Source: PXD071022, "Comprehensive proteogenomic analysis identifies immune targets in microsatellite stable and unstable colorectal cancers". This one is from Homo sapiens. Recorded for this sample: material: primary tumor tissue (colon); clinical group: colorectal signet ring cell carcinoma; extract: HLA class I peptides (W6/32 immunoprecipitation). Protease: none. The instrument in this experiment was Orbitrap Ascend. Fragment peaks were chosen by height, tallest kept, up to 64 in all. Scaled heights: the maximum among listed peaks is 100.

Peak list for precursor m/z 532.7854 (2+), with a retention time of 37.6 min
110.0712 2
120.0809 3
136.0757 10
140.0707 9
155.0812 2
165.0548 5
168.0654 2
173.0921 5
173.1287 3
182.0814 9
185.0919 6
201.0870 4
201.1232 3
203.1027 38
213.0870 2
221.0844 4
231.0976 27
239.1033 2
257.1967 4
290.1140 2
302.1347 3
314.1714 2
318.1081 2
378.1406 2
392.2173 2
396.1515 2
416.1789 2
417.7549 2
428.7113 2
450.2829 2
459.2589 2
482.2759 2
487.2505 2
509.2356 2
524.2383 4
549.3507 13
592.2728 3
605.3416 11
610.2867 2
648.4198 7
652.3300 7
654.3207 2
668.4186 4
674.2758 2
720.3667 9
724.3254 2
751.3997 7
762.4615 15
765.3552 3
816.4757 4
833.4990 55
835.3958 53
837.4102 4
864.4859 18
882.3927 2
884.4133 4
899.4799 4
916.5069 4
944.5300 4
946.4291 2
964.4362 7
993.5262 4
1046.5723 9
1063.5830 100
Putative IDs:
- AEIVKKDDF, 90%
Mass error: +1.2 ppm
Matched intensity: 11%
Backbone bonds with an ion: 6 of 8
Species: Homo sapiens
Order not fixed by the main ion series: K6-D8
Assignments: 864.49: y7, 751.40: y6, 652.33: y5, 173.09: a2, 524.24: y4, 993.53: y8, 899.48: b8, 201.09: b2, 120.08: immonium F, 314.17: b3
Another precursor seems to contribute: TEDDGRPIY, 2+, precursor 533.25. Ions: 182.08: y1, 231.10: b2, 392.22: y3, 605.34: y5, 674.28: b6, 720.37: y6, 835.40: y7, 884.41: b8, 964.44: y8